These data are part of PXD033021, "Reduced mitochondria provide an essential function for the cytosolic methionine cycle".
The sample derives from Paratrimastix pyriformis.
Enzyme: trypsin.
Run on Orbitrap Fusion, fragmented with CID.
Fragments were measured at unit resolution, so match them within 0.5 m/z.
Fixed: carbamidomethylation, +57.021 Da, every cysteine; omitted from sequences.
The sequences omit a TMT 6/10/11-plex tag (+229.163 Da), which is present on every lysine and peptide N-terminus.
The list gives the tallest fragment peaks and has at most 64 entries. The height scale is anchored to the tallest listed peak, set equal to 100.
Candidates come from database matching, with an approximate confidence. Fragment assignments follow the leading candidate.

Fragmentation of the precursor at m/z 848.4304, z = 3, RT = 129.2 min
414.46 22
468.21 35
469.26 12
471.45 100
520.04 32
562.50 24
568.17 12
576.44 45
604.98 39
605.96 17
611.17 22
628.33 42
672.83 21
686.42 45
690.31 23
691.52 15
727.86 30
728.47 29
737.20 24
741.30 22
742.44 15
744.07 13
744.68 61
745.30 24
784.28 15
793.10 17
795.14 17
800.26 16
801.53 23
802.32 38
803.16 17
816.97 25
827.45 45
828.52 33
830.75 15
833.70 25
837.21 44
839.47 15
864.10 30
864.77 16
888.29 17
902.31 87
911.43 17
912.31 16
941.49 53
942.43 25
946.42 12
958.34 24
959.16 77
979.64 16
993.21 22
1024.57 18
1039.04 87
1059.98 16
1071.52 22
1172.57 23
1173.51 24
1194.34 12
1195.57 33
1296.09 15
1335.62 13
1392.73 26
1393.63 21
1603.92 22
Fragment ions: 468.21 = y4, 628.33 = y5 +C, 741.30 = y6 +L, 911.43 = y8 +GL, 1071.52 = y9 +C, 1172.57 = y10 +T, 1335.62 = y11 +Y, 1392.73 = y12 +G, 802.32 = y14^2+ +PL, 690.31 = b4, 827.45 = b5 +H, 941.49 = b6 +N, 471.45 = b6^2+, 520.04 = b7^2+ +P, 576.44 = b8^2+ +L, 604.98 = b9^2+ +G, 686.42 = b10^2+ +Y, 737.20 = b11^2+ +T, 816.97 = b12^2+ +C, 902.31 = b14^2+ +GL, 611.17 = y5-NH3, 793.10 = y14-H2O^2+, 414.46 = b5^2+ or a2, 469.26 = y4 isotope, 942.43 = b6 isotope, 1393.63 = y12 isotope
Likeliest peptide: VLFTHNPLGYTCGLLCPTNH - secure, 99%
Chemical formula: C111[13C]4H176N29[15N]O31S2
Monoisotopic mass: 2542.2664 Da
Share of listed intensity explained: 48%
Source protein: dihydropyrimidine dehydrogenase (NADP(+)) (PAPYR_2780, A0ABQ8UP25)
Species: Paratrimastix pyriformis
Neutral mass: 2542.269 Da
Order taken from the database: V1-T4, G13-L14, P17-H20